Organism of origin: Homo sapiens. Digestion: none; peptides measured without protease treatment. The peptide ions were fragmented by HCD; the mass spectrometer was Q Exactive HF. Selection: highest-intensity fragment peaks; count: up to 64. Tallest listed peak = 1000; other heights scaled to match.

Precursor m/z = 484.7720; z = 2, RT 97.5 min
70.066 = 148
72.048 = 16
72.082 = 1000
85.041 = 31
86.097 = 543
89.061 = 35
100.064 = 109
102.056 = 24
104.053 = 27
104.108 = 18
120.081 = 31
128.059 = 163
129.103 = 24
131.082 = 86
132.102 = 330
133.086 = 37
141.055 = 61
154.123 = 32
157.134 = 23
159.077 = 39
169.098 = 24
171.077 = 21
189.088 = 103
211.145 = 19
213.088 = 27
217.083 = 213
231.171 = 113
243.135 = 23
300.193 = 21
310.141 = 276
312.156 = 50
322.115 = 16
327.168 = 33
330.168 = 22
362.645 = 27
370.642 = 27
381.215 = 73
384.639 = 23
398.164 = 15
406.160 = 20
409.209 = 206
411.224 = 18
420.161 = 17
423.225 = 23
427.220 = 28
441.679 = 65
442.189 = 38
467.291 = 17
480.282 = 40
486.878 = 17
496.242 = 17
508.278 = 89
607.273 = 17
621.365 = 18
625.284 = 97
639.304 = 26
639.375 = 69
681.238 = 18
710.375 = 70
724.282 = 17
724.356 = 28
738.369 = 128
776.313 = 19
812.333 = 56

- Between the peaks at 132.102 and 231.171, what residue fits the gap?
  For a gap of 99.069, the match is valine (V), with residue mass 99.068.

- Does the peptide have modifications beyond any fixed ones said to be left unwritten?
  No, nothing to report.

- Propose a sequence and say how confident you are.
  SEIPPDVVL (0.98)

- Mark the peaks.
  y1 (132.10); y2 (231.17); y6 (639.38); b2 (217.08); b3 (330.17); b4 (427.22); b6 (639.30); b7 (738.37); y6-18 (621.37); b3-18 (312.16); b4-18 (409.21); a2 (189.09); a7 (710.38); int. IP (211.15); int. PD (213.09); int. EI (243.14); int. PPD (310.14); int. PDVV (411.22); int. IPPD (423.23); int. PPDVV (508.28); immonium P (70.07); immonium V (72.08); immonium L/I (86.10); immonium E (102.06)

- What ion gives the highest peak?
  m/z 72.082 corresponds to immonium V, i.e. the immonium ion of valine.